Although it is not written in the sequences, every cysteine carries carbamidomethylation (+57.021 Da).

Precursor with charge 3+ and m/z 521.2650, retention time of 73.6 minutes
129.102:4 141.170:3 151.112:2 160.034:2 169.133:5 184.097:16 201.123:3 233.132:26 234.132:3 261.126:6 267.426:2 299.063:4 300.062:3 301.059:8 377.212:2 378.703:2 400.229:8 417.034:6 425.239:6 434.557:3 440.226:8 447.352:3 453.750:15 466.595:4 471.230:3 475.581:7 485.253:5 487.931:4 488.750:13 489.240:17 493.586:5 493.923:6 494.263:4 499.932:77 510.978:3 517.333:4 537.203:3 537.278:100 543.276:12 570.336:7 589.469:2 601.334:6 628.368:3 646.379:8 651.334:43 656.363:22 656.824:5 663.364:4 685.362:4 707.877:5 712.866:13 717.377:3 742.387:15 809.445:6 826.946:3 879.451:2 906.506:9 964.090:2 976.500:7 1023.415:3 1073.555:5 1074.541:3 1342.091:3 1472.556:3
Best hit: M[+15.9949]LK[+100.0160]PPHGDGLPQR
Match confidence: probable, 90%
Other possibilities: none in contention
Monoisotopic mass: 1560.7719 Da | Bonds covered: 9 of 12 | Protein match: Aconitate hydratase, mitochondrial (ACO1, P19414) | Position in protein: 520-532 | Cleavage: one end was not made by the enzyme | Order not fixed by the main ion series: G9-L10, P11-R13
Assigned peaks:
233.132	a2
261.126	b2
400.229	y3
425.239	b3-CH4SO
434.557	y11³⁺
440.226	y8²⁺
471.230	b3-H2O
488.750	y9²⁺
489.240	b3
499.932	parent-CH4SO³⁺
537.278	y10²⁺
570.336	y5
651.334	y11²⁺
685.362	y6
707.877	y12²⁺
742.387	y7
879.451	y8
976.500	y9
1073.555	y10

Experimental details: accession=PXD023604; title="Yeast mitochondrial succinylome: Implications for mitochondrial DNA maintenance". organism=Saccharomyces cerevisiae. Mitoplast proteins acetone-precipitated, reduced, alkylated, trypsin-digested, oxidised with H2O2, C18 SPE; 5% kept for protein background, 95% enriched with anti-succinyllysine antibody resin; LC-MS/MS on LTQ Orbitrap Elite. Experimental condition: material: mitochondria (mitoplasts); genotype: wild type; extract: anti-succinyllysine enrichment. Proteins were subjected to digestion with trypsin. For these measurements the instrument was LTQ Orbitrap Elite and fragmentation was done by HCD.